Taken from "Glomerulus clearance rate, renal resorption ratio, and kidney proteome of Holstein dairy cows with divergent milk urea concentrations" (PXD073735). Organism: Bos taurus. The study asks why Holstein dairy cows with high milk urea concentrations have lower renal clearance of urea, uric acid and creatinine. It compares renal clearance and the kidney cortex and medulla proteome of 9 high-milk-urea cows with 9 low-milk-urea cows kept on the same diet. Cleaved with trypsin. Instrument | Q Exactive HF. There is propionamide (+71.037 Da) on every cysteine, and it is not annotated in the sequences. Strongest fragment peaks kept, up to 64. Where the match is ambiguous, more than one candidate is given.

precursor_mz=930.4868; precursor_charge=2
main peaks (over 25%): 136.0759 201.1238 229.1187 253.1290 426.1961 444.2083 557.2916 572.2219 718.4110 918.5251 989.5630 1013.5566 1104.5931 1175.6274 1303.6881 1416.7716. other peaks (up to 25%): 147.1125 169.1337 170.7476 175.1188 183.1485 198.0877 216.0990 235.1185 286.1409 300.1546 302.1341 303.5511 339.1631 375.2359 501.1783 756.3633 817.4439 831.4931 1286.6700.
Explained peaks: 175.12 [y1 +R] | 375.24 [y3 +SL] | 718.41 [y6 +TEL] | 831.49 [y7 +L] | 918.53 [y8 +S] | 989.56 [y9 +A] | 1104.59 [y10 +N(deam)] | 1175.63 [y11 +A] | 1303.69 [y12 +Q] | 1416.77 [y13 +L] | 229.12 [b2 +DI] | 286.14 [b3 +G] | 444.21 [b5 +SA] | 557.29 [b6 +L] | 1286.67 [y12-NH3] | 426.20 [b5-H2O] | 201.12 [a2] | 198.09 [int GSA-H2O] | 216.10 [int GSA]
Putative peptide: DIGSALQAN(deam)ASLTELSLR
Estimated confidence: firm
Modifications: deamidation on N9; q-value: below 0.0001; Species: Bos taurus; Order not shown by the fragments: D1-I2, S4-A5, T13-L15, S16-L17